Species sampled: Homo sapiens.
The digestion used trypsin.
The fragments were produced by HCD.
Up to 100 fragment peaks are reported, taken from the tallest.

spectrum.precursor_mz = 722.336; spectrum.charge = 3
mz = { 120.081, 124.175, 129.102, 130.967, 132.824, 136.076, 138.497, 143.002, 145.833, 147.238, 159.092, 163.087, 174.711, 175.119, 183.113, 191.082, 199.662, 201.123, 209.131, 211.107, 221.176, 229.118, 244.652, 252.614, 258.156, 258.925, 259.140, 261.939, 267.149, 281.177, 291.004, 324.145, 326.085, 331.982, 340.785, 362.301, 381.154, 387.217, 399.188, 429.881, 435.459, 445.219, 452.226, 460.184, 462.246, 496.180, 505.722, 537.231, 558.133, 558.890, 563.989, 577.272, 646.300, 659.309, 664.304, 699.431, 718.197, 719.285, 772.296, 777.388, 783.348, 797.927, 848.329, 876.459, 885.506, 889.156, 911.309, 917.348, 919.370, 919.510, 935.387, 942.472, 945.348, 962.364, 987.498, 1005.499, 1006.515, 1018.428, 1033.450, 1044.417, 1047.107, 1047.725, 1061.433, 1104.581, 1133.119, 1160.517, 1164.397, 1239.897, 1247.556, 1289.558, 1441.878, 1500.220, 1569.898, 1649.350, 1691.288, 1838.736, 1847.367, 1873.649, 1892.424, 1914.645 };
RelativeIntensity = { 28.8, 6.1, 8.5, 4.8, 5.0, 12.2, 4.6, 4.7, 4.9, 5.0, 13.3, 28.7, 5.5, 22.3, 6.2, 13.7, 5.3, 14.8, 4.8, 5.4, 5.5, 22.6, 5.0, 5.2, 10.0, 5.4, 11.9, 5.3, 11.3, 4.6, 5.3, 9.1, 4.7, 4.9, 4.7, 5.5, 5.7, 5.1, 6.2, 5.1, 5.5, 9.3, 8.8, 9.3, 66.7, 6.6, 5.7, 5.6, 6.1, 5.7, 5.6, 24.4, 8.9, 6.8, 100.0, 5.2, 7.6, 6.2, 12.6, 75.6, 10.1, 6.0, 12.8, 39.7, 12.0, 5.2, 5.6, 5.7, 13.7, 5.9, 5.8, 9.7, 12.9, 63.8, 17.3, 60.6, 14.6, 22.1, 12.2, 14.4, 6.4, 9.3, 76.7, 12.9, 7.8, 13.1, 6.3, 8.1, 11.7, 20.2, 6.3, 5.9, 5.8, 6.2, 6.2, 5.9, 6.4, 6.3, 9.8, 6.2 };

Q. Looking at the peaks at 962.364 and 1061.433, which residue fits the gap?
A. For a gap of 99.069, the match is valine (V), with residue mass 99.068.

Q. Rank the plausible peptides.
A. [+43.0058]-FFEDHENVVEVLSDWTR
Probability correct: 0.99

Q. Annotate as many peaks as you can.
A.
- y(1), 175.119
- y(3), 462.246
- y(4), 577.272
- y(5), 664.304
- y(6), 777.388
- y(7), 876.459
- y(8), 1005.499
- b(1), 191.082
- b(5), 719.285
- b(6), 848.329
- b(7), 962.364
- b(8), 1061.433
- y(2)-H2O, 258.156
- y(2)-NH3, 259.140
- y(3)-NH3, 445.219
- y(5)-H2O, 646.300
- y(5)-NH3²⁺, 324.145
- y(8)-H2O, 987.498
- b(7)-NH3, 945.348
- b(8)-NH3, 1044.417
- a(1), 163.087
- internal LS-H2O, 183.113
- internal LS, 201.123
- internal VE-H2O, 211.107
- internal VE, 229.118
- internal HEN, 381.154
- internal DHEN, 496.180
- imm F, 120.081
- imm W, 159.092

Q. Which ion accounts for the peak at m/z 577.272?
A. m/z 577.272 corresponds to y(4), i.e. the last 4 residues (DWTR), charge 1+.